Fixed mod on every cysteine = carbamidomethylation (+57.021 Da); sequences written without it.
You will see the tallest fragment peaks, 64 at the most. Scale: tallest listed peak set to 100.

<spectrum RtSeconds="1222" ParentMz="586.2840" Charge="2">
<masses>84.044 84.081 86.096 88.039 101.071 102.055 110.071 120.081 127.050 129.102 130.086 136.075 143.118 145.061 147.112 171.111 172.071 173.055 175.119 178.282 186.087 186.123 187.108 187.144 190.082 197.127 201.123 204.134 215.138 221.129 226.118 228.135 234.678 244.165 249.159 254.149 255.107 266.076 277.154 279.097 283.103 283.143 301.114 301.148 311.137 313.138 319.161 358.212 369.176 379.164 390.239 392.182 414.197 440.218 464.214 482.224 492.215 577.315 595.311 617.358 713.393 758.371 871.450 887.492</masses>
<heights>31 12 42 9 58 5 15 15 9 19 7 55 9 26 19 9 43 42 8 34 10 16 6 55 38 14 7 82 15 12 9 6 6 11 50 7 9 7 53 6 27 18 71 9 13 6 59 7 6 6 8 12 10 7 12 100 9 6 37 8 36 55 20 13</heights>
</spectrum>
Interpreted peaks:
m/z 147.112: y1 +K
m/z 204.134: y2 +G
m/z 319.161: y3 +D
m/z 482.224: y4 +Y
m/z 595.311: y5 +I
m/z 758.371: y6 +Y
m/z 871.450: y7 +I
m/z 173.055: b2 +DG
m/z 301.114: b3 +Q
m/z 414.197: b4 +I
m/z 129.102: y1-H2O
m/z 130.086: y1-NH3
m/z 186.123: y2-H2O
m/z 187.108: y2-NH3
m/z 301.148: y3-H2O
m/z 464.214: y4-H2O
m/z 283.103: b3-H2O
m/z 88.039: a1
m/z 145.061: a2
m/z 186.087: int(GQ)
m/z 249.159: int(IY-CO)
m/z 277.154: int(IY)
m/z 279.097: int(YD)
m/z 390.239: int(IYI)
m/z 392.182: int(IYD)
m/z 440.218: int(YIY)
m/z 84.044: imm. Q-NH3
m/z 84.081: imm. K-NH3
m/z 86.096: imm. L/I
m/z 101.071: imm. Q
m/z 136.075: imm. Y
Candidate peptides:
1) DGQIYIYDGK	99%
Mods: none; Molecular formula: C53H78N12O18; Calculated mass: 1170.5557 Da; Precursor mass error: -1.9 ppm; Explained intensity: 67%; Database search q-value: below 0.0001; Protein: WD repeat-containing protein 1 (WDR1, O75083); Protein positions: 210-219; Protein's organism: Homo sapiens; Observed mass: 1170.553 Da; Specificity: one end was not made by the enzyme

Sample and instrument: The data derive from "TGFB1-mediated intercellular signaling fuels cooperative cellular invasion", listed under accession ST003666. The sample was taken from Homo sapiens. enzyme=trypsin. Fragmentation by HCD; spectra measured on Thermo Orbitrap Fusion Lumos Tribrid.